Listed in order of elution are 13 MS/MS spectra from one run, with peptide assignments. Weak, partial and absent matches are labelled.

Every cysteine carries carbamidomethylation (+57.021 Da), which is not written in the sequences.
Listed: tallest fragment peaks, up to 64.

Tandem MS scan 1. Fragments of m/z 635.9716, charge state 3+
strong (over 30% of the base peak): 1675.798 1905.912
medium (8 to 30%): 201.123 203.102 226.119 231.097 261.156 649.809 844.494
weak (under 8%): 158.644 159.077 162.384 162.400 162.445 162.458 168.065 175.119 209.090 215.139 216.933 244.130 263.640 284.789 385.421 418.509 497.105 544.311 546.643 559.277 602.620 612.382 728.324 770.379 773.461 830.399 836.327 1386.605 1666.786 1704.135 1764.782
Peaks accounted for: 261.156 is y2 +NK, 773.461 is y7, 844.494 is y8 +A, 544.311 is y10²⁺ +DK, 1675.798 is y15, 559.277 is y15³⁺, 231.097 is b2 +TE, 244.130 is y2-NH3, 203.102 is a2, 1905.912 is parent
Match: TEDDDKDDKAAQSLLNK
Est. probability: 80%
Alternatives: none

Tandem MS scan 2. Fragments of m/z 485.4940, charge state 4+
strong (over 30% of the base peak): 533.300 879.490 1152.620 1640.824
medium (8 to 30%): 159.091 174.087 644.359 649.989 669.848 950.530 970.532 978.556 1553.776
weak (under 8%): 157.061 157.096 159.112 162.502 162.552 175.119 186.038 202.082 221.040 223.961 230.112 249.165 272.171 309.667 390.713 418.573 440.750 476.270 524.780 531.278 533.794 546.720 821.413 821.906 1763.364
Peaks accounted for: 175.119 is y1 +R, 272.171 is y2 +P, 390.713 is y7²⁺, 879.490 is y8 +V, 978.556 is y9 +V, 533.300 is y10²⁺ +S, 1152.620 is y11 +S, 669.848 is y12²⁺ +W, 1553.776 is y15 +GGT, 1640.824 is y16 +S, 202.082 is b2 +NS, 524.780 is y10-NH3²⁺, 174.087 is a2, 159.091 is imm. W
Match: NSPSGGTWSSVVSGAHRPR
Est. probability: 99%
Alternatives: none
Calculated monoisotopic mass: 1937.9456 Da; Error: +0.7 ppm

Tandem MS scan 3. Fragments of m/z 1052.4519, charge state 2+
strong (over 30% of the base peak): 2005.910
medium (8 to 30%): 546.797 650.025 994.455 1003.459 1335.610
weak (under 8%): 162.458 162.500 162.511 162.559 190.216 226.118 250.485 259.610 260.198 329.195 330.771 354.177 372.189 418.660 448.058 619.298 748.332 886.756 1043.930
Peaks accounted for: 260.198 is y2 +IK, 619.298 is y5 +DED, 748.332 is y6 +E, 1335.610 is y12, 372.189 is b3 +NKE, 226.118 is b2-NH3, 354.177 is b3-H2O, 1003.459 is parent-H3PO4²⁺, 1043.930 is parent-NH3²⁺
Match: NKES(ph)TESANTTIEDEDIK
Est. probability: 25%
Alternatives: NKES(ph)TESANTTIEDEDLK (prob. 25%); NKEST(ph)ESANTTIEDEDIK (prob. 15%); NKESTES(ph)ANTTIEDEDIK (prob. 10%)

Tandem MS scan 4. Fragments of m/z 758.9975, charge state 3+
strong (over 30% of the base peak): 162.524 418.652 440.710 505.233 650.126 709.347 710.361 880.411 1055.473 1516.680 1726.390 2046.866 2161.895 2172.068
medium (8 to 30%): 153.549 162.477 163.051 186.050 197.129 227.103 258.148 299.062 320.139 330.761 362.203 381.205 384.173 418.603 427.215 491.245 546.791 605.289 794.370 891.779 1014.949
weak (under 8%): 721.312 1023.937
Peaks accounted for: 362.203 is y3 +SQK, 491.245 is y4 +E, 2161.895 is y19, 427.215 is b4, 880.411 is b8, 440.710 is b8²⁺, 605.289 is b11²⁺ +LES, 258.148 is y2-NH3, 794.370 is y7-H3PO4, 1055.473 is y10-H3PO4
Match: IPESTHSQLESSSS(ph)SFESQK
Est. probability: 40%
Alternatives: IPESTHSQLESSSSS(ph)FESQK (prob. 35%); IPESTHSQLESSS(ph)SSFESQK (prob. 5%); IPESTHSQLESS(ph)SSSFESQK (prob. 5%)

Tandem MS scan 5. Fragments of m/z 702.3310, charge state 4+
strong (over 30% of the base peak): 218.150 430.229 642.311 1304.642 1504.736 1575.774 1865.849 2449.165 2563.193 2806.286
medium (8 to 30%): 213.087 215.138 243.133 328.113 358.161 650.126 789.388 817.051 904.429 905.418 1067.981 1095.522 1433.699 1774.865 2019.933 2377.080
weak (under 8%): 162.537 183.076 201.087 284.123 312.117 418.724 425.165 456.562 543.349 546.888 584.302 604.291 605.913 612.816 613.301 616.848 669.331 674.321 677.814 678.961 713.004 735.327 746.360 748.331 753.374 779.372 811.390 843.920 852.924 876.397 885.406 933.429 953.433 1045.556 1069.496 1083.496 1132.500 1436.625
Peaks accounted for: 218.150 is y2 +AK, 430.229 is y4 +PD, 642.311 is y6 +PD, 1095.522 is y10, 1865.849 is y16, 933.429 is y16²⁺, 746.360 is y19³⁺ +DKK, 2449.165 is y21 +PD, 817.051 is y21³⁺, 243.133 is b2 +IE, 358.161 is b3 +D, 2377.080 is b20, 876.397 is y15-NH3²⁺, 215.138 is a2, 2806.286 is parent, 213.087 is int(DP), 284.123 is int(PDA), 328.113 is int(DPD), 425.165 is int(PDPD), 584.302 is int(PDDKK)
Match: IEDPDDKKPEDWDKPENIPDPDAK
Est. probability: 90%
Alternatives: none
Calculated monoisotopic mass: 2805.2981 Da; Error: -1.1 ppm

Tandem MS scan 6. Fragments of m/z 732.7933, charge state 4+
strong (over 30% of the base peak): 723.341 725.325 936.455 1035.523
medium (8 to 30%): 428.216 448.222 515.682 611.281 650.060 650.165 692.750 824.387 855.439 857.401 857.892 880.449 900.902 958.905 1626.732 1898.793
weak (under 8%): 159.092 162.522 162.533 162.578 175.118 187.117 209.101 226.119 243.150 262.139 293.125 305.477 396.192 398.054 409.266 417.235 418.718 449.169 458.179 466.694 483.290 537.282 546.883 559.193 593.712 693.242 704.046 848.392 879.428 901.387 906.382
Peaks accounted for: 262.139 is y2 +DK, 448.222 is y3 +W, 611.281 is y4 +Y, 725.325 is y5 +N, 824.387 is y6 +V, 906.382 is y14²⁺, 1898.793 is y15 +S, 458.179 is b8²⁺, 515.682 is b9²⁺ +D, 559.193 is b10²⁺ +S, 1626.732 is y13-H2O, 857.401 is y14-H3PO4²⁺, 900.902 is y15-H3PO4²⁺, 449.169 is b8-H2O²⁺, 466.694 is b9-H3PO4²⁺, 593.712 is b11-H3PO4²⁺, 159.092 is imm. W
Match: IGHHS(ph)TSDDSS(ph)AYRSVDEVNYWDK
Est. probability: 25%
Alternatives: IGHHSTS(ph)DDSS(ph)AYRSVDEVNYWDK (prob. 20%); IGHHS(ph)TSDDSSAYRS(ph)VDEVNYWDK (prob. 10%); IGHHST(ph)SDDSS(ph)AYRSVDEVNYWDK (prob. 10%)
Probably mixed in: ADIQVGGVGESQFR, 2+, precursor 731.87. Ions: 175.118 is y1, 428.216 is b4, 723.341 is y6, 879.428 is y8, 936.455 is y9, 1035.523 is y10

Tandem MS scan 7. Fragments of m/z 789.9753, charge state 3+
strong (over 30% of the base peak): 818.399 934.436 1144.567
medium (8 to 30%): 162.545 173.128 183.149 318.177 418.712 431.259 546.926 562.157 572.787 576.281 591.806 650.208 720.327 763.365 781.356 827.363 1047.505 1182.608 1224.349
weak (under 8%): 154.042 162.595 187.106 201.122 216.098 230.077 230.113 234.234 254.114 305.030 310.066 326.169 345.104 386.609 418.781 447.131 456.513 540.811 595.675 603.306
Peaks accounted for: 318.177 is y3 +GNK, 431.259 is y4 +I, 720.327 is y6 +CE, 934.436 is y8 +DV, 1047.505 is y9 +I, 1144.567 is y10 +P, 572.787 is y10²⁺, 230.077 is b2 +DN, 345.104 is b3 +D, 1224.349 is b11, 326.169 is int(DPI), 447.131 is int(CGDN)
Match: DNDTGCCGDNDPIDVCEIGNK
Est. probability: 90%
Alternatives: none
Calculated monoisotopic mass: 2366.9049 Da; Error: -0.4 ppm

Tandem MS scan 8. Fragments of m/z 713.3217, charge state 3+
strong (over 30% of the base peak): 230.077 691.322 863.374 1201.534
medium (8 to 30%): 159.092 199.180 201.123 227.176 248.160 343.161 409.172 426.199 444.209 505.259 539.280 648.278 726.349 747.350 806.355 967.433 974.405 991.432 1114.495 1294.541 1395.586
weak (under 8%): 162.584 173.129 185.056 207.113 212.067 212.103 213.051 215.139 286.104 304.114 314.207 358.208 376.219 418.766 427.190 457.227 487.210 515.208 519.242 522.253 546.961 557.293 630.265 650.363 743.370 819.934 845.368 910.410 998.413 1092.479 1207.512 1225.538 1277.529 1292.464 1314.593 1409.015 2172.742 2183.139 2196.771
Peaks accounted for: 248.160 is y2 +TK, 376.219 is y3 +Q, 505.259 is y4 +E, 691.322 is y6 +GE, 806.355 is y7 +D, 863.374 is y8 +G, 991.432 is y9 +Q, 1092.479 is y10 +T, 1207.512 is y11 +D, 1294.541 is y12 +S, 1395.586 is y13 +T, 230.077 is b2 +DN, 343.161 is b3 +L, 444.209 is b4 +T, 557.293 is b5 +L, 743.370 is b6 +W, 358.208 is y3-H2O, 845.368 is y8-H2O, 974.405 is y9-NH3, 487.210 is y9-H2O²⁺, 212.067 is b2-H2O, 213.051 is b2-NH3, 426.199 is b4-H2O, 539.280 is b5-H2O, 726.349 is b6-NH3, 1314.593 is b12-H2O, 215.139 is int(LT), 286.104 is int(TSD-H2O), 304.114 is int(TSD), 159.092 is imm. W
Match: DNLTLWTSDTQGDGEEQTK
Est. probability: 99%
Alternatives: none
Calculated monoisotopic mass: 2136.9447 Da; Error: -0.7 ppm

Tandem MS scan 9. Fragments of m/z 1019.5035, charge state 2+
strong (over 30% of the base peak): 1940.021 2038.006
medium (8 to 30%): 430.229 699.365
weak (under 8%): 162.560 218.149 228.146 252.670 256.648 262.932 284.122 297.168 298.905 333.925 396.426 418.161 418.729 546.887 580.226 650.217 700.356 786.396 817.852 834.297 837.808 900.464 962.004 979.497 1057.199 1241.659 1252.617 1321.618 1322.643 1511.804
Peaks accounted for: 218.149 is y2 +AK, 430.229 is y4 +PD, 699.365 is y7 +PTA, 786.396 is y8 +S, 228.146 is b2 +RA, 580.226 is b5 +S(ph)GQ, 1252.617 is b11, 297.168 is b3-H3PO4, 700.356 is b7-H3PO4, 1241.659 is b12-H3PO4, 1321.618 is b12-H2O, 2038.006 is parent, 284.122 is int(APD)
Match: RAS(ph)GQAFEVILSPTAPDAK
Est. probability: 90%
Alternatives: none
Calculated monoisotopic mass: 2036.9932 Da; Error: -0.4 ppm

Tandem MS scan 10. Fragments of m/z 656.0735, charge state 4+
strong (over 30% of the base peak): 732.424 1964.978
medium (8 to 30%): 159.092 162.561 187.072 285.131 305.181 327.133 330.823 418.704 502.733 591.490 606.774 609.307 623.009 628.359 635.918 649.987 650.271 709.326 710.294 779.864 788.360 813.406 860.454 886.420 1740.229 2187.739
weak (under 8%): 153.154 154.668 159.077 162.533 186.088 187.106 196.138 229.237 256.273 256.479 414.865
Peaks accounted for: 305.181 is y3 +GTK, 732.424 is y8, 187.072 is b2 +DA, 709.326 is b13²⁺, 159.077 is a2, 159.092 is imm. W
Match: DAVTEVHWHDVAGWTGQGGSLLGTK
Est. probability: 60%
Alternatives: none

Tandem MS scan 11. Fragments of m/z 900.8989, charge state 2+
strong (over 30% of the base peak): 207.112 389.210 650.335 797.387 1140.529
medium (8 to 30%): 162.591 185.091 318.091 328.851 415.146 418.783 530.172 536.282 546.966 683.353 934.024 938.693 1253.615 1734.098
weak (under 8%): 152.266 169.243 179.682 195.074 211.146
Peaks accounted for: 389.210 is y3 +NQK, 536.282 is y4 +F, 683.353 is y5 +F, 797.387 is y6 +N, 1140.529 is y9 +DDL, 1253.615 is y10 +L, 415.146 is b4-H2O, 530.172 is b5-H2O, 318.091 is int(SDD)
Match: ETSDDLDDLNFFNQK
Est. probability: 90%
Alternatives: none
Calculated monoisotopic mass: 1799.7850 Da; Error: -1.0 ppm

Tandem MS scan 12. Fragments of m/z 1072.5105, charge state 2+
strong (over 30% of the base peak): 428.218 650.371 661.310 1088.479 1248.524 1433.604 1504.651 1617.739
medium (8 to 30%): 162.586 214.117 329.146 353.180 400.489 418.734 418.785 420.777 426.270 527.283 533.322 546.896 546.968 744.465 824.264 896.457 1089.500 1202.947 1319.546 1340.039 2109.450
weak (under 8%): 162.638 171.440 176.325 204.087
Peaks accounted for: 661.310 is y5, 1088.479 is y9, 1248.524 is y10 +C, 1319.546 is y11 +A, 1433.604 is y12 +N, 1504.651 is y13 +A, 1617.739 is y14 +L, 329.146 is b4, 428.218 is b5 +V, 527.283 is b6 +V, 214.117 is int(VGG)
Match: DVGGVVLANACGPCIGQWDR
Est. probability: 90%
Alternatives: none
Calculated monoisotopic mass: 2142.9939 Da; Error: +5.9 ppm

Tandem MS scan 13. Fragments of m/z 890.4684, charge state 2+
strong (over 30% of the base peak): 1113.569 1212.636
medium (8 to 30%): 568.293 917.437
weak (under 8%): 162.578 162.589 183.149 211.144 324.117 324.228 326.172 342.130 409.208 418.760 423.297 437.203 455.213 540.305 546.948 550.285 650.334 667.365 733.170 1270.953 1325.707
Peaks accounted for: 917.437 is y8, 1113.569 is y10 +PV, 1212.636 is y11 +V, 1325.707 is y12 +I, 342.130 is b3 +EDP, 455.213 is b4 +L, 568.293 is b5 +I, 667.365 is b6 +V, 324.117 is b3-H2O, 437.203 is b4-H2O, 550.285 is b5-H2O, 540.305 is a5, 183.149 is int(PL-CO), 211.144 is int(PL), 324.228 is int(PLI), 326.172 is int(DPL), 423.297 is int(PLIV)
Match: EDPLIVPVPASENPFR
Est. probability: 90%
Alternatives: none
Calculated monoisotopic mass: 1778.9203 Da; Error: +1.1 ppm

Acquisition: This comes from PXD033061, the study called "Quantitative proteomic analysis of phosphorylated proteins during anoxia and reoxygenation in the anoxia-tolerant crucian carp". The biological material was derived from Carassius carassius. The sample: material: brain; extract: phosphopeptides (TiO2 enrichment). The proteins had been digested by trypsin. Mass spectrometer used: Q Exactive.